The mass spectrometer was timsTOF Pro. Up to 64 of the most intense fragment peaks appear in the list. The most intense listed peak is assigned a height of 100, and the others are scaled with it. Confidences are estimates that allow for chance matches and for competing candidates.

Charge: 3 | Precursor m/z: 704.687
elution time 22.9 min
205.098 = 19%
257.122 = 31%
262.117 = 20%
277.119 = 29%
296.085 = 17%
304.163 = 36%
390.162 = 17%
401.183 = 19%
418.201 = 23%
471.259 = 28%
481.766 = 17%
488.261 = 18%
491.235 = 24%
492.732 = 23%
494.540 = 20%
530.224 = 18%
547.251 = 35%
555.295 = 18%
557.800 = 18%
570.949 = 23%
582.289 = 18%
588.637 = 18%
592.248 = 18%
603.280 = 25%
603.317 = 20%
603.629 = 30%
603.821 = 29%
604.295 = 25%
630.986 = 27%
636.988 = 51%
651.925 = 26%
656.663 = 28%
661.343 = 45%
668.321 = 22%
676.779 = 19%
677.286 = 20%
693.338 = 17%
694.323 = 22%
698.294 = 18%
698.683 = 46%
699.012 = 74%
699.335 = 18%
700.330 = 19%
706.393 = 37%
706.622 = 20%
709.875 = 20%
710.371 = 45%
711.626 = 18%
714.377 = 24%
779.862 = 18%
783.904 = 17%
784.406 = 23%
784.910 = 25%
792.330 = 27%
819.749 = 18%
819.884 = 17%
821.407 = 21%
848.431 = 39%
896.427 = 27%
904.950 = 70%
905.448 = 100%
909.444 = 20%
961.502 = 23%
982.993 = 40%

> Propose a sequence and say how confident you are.
1) FGVNEFVNPKEHDKPVQQ 99%

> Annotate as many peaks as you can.
b2 at 205.098, y2-H2O at 257.122, b3 at 304.163, b4-NH3 at 401.183, b4 at 418.201, y4 at 471.259, b5-NH3 at 530.224, b5 at 547.251, y10^2+ at 603.317, y10^2+ 13C at 603.821, b6-NH3 at 677.286, b6 at 694.323, precursor-H2O^3+ at 698.683, precursor-NH3^3+ at 699.012, y12^2+ at 709.875, y6 at 714.377, b14^2+ at 821.407, y15-NH3^2+ at 896.427, y15^2+ at 904.950, y15^2+ 13C at 905.448, y17^2+ at 982.993

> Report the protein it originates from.
Alcohol dehydrogenase 1 (P12886, Pisum sativum), residues 239 to 256 (other genes whose proteins hold it: 4).

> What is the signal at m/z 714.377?
You are looking at y6 at m/z 714.377, which corresponds to the last 6 residues (DKPVQQ), charge 1+.

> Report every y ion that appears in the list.
y4, y6, y10, y12, y15 and y17.

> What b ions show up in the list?
b2, b3, b4, b5, b6 and b14.